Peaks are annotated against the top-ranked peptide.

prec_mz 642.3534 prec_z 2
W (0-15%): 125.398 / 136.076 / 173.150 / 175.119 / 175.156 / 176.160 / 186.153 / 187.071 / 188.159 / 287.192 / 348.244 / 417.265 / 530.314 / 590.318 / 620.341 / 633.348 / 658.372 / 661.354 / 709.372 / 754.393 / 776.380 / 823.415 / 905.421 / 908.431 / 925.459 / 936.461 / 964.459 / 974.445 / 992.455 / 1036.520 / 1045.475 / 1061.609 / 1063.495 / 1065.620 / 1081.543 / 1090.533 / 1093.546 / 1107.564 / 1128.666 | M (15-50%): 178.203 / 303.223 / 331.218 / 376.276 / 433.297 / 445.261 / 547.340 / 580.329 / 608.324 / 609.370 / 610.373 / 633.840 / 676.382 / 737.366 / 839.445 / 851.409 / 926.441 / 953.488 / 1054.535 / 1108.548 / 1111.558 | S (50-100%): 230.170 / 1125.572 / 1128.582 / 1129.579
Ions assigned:
| m/z | ion |
|---|---|
| 376.276 | y1+ |
| 433.297 | y2+ |
| 547.340 | y3+ |
| 676.382 | y4+ |
| 839.445 | y5+ |
| 953.488 | y6+ |
| 331.218 | b1+ |
| 445.261 | b2+ |
| 608.324 | b3+ |
| 737.366 | b4+ |
| 851.409 | b5+ |
| 908.431 | b6+ |
| 530.314 | y3-NH3+ |
| 658.372 | y4-H2O+ |
| 936.461 | y6-NH3+ |
| 590.318 | b3-H2O+ |
| 303.223 | a1+ |
| 417.265 | a2+ |
| 580.329 | a3+ |
| 709.372 | a4+ |
| 823.415 | a5+ |
| 633.348 | prec-H2O++ |
| 633.840 | prec-NH3++ |
| 136.076 | Imm-Y |
| 230.170 | intact tag |
First choice: [TMT6plex]-TNYENGK[TMT6plex] (0.99)
Molecular formula: C50[13C]8H92N12[15N]2O18 | Precursor mass error: -0.0 ppm | Explained intensity: 47% | Backbone bonds with an ion: 6 of 6 | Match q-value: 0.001 | Protein match: Glutathione S-transferase P 1 (Gstp1, P19157) | Organism: Mus musculus | Measured neutral mass: 1282.692 Da | Specificity: one end was not made by the enzyme

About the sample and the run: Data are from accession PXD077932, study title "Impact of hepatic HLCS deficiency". Sample species: Mus musculus. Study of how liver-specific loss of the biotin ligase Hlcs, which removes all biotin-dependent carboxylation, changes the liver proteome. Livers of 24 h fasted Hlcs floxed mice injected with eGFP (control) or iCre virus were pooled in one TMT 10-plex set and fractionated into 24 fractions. The sample: run type: fraction series; material: liver; genotype: Hlcs floxed; time: 24 h fasted; tmt mix: eGFP-injected control and iCre-injected Hlcs liver knockout; fraction: 15. Digest: trypsin. The instrument was Orbitrap Fusion Lumos, and the fragmentation method was HCD.